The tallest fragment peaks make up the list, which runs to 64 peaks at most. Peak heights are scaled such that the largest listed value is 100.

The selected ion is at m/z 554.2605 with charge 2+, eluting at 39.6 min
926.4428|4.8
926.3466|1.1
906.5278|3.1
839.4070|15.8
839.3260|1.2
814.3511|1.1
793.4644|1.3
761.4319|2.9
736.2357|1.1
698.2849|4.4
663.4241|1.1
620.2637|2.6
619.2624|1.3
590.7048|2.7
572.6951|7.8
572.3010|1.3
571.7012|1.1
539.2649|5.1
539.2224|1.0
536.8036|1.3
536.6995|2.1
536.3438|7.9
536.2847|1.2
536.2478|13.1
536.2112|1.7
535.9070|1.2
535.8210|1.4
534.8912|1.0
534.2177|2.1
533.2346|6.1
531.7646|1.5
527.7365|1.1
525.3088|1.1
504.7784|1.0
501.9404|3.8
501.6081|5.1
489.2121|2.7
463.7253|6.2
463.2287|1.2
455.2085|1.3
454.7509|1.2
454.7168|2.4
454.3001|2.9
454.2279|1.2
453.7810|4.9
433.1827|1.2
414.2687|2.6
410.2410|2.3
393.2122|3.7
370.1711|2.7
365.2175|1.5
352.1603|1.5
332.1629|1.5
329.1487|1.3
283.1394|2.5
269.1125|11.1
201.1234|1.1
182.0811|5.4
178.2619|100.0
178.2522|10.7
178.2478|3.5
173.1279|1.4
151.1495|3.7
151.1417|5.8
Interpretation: QPAIM(+15.99)PGQSY
Match confidence: 0.90
Intensity explained: 22%
Source protein: Heterogeneous nuclear ribonucleoprotein L (HNRNPL, P14866)
Species: Homo sapiens
Precursor neutral mass: 1106.506 Da
What each peak is: 182.0811 y1, 269.1125 y2, 283.1394 int(PGQ), 332.1629 int(AIM(+15.99)), 370.1711 int(PGQS), 393.2122 b4-NH3, 410.2410 b4, 533.2346 y5-H2O, 534.2177 y5-NH3, 539.2649 b5-H2O, 698.2849 y6, 839.4070 b8, 926.4428 b9

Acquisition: The biological material was derived from Homo sapiens. Immunopeptidomics atlas of medulloblastoma: HLA class I and class II peptides were immunoprecipitated from tumors of patients and sequenced by LC-MS/MS to find tumor-associated antigens, compared against a benign immunopeptidome database and integrated with transcriptomic and epigenetic data. Each tumor gives HLA class I and, for some, class II eluates, often with repeated injections. Recorded for this sample: material: brain tumor tissue; clinical group: medulloblastoma; extract: HLA class I immunoprecipitation (W6/32). No protease digestion was performed before the peptides were measured. Instrument used: Orbitrap Fusion Lumos. Fragmentation used: CID.